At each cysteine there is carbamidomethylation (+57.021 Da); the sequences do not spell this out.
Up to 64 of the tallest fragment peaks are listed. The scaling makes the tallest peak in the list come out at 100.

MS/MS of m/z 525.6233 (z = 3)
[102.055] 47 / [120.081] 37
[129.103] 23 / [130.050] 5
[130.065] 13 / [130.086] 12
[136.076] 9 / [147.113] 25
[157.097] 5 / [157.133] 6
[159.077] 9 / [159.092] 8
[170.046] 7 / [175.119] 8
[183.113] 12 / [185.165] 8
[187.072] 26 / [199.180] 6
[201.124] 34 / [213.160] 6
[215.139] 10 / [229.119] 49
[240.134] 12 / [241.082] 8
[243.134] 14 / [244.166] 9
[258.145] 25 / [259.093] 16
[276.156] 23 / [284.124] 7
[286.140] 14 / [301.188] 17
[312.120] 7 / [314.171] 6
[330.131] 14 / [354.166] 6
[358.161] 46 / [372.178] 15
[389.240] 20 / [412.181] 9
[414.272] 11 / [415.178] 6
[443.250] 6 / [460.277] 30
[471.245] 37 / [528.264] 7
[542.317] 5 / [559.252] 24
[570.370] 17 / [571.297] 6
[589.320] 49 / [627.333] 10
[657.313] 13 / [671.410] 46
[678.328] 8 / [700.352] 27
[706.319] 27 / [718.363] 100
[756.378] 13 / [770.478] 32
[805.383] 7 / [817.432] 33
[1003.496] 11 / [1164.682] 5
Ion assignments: 147.113 = y1 +K, 244.166 = y2 +P, 301.188 = y3 +G, 414.272 = y4 +L, 671.410 = y7 +TGV, 770.478 = y8 +V, 559.252 = b5, 706.319 = b6 +F, 805.383 = b7 +V, 129.103 = y1-H2O, 130.086 = y1-NH3, 678.328 = a6, 240.134 = int VTG-H2O, 258.145 = int VTG, 284.124 = int PDA, 412.181 = int PDAQ, 120.081 = imm(F)
Leading candidate: FPDAQFVVTGVLGPK (confidence 0.99)
Mods: none
Share of listed intensity explained: 28%
Bonds covered: 8 of 14
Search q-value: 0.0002
Protein match: Peptidase M20/M25/M40, putative (Tb06.28F21.350, Q581E8)
Species: Trypanosoma brucei
Order not shown by the fragments: F1-Q5, T9-V11

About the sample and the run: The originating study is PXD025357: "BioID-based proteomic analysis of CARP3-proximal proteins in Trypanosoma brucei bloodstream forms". The sample analysed here came from Trypanosoma brucei. Sample details: material: cells; time: bloodstream form. Protease for the digest: trypsin. The data come from Q Exactive. Note that fragments of known charge are reported as if singly charged.